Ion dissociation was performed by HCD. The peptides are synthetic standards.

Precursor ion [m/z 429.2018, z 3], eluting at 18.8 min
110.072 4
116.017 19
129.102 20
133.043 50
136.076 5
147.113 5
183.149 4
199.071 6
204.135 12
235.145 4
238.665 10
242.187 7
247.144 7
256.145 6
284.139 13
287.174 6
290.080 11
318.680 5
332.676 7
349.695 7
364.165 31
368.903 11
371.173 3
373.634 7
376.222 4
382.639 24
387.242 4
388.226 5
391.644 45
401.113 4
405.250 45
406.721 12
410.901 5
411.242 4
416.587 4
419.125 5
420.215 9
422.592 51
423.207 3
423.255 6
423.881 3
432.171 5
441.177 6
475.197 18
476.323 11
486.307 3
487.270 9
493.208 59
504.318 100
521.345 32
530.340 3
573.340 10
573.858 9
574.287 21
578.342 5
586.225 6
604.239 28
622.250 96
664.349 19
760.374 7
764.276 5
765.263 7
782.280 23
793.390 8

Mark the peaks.
  147.113 y1
  204.135 y2
  364.165 y3
  493.208 y4
  622.250 y5
  782.280 y6
  391.644 y6(2+)
  441.177 y7(2+)
  242.187 b2
  405.250 b3
  504.318 b4
  664.349 b5
  332.676 b5(2+)
  793.390 b6
  129.102 y1-H2O
  475.197 y4-H2O
  604.239 y5-H2O
  764.276 y6-H2O
  382.639 y6-H2O(2+)
  432.171 y7-H2O(2+)
  387.242 b3-H2O
  388.226 b3-NH3
  486.307 b4-H2O
  476.323 a4
  290.080 internal C[Carbamidomethyl]E
  376.222 internal LYV
  401.113 internal C[Carbamidomethyl]EE-H2O
  419.125 internal C[Carbamidomethyl]EE
  133.043 Imm-C(cam)
  136.076 Imm-Y

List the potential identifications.
KLYVC[Carbamidomethyl]EEC[Carbamidomethyl]GK (very strong)